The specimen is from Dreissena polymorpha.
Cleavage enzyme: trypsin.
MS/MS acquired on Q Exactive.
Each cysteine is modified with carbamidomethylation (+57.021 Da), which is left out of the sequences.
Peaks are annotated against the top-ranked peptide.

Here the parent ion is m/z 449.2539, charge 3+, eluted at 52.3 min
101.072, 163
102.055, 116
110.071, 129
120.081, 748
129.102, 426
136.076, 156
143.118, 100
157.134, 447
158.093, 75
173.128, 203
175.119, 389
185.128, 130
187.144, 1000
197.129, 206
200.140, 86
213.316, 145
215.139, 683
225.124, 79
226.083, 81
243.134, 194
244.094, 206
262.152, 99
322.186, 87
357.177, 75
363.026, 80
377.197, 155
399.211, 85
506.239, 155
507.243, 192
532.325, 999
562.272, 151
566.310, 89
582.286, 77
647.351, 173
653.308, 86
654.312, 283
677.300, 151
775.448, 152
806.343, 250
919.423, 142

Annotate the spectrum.
187.144 -> a(2); 532.325 -> y(4); 120.081 -> imm F; 215.139 -> b(2); 175.119 -> y(1); 197.129 -> b(2)-H2O; 244.094 -> EN internal; 243.134 -> IE internal; 647.351 -> y(5); 775.448 -> y(6); 102.055 -> imm E; 566.310 -> y(9)++; 322.186 -> y(2); 226.083 -> EN-H2O internal; 225.124 -> IE-H2O internal; 158.093 -> y(1)-NH3; 357.177 -> IEN internal

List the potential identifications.
TIENIKDPLFR (99%)